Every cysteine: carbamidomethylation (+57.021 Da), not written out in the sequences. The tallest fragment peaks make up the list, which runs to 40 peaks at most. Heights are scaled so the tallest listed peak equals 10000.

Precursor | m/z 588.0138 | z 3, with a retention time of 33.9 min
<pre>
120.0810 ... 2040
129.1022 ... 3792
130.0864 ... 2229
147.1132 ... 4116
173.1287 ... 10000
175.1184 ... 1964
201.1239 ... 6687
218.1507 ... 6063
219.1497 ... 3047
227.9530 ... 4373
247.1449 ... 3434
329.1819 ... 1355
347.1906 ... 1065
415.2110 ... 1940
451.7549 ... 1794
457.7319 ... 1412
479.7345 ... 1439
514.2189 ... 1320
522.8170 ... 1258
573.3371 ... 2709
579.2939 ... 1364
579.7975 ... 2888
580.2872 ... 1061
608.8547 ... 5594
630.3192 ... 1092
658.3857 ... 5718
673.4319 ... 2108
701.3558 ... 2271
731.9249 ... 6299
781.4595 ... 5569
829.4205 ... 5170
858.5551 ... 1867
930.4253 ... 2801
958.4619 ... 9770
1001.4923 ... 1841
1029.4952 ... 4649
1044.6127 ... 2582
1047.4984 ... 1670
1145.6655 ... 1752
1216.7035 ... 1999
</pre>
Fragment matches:
175.1184: y1+ +R
673.4319: y6+
858.5551: y8+ +GK
1044.6127: y10+ +GE
522.8170: y10++
1145.6655: y11+ +T
573.3371: y11++
1216.7035: y12+ +A
608.8547: y12++
658.3857: y13++ +V
731.9249: y14++ +F
781.4595: y15++ +V
201.1239: b2+ +TV
173.1287: a2+
219.1497: internal VF-CO
247.1449: internal VF
329.1819: internal VATG
120.0810: imm. F
Ranked matches:
1. TVVFVATGEGKASVLKR 99%
Calculated mass: 1761.0149 Da
Precursor error: +2.7 ppm
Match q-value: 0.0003
Protein match: 6-phosphogluconolactonase (Pgls, G5B7W0)
Protein's organism: Heterocephalus glaber
Precursor neutral mass: 1761.020 Da

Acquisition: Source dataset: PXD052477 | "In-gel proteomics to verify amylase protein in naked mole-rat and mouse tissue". Species listed for the study: Mus musculus and Heterocephalus glaber. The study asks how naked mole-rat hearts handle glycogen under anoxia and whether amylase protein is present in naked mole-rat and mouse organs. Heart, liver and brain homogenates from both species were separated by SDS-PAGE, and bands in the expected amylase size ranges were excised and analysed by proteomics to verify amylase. Sample details: extract: in-gel tryptic digest. The digesting enzyme was trypsin. Acquired on Orbitrap Exploris 480 with HCD.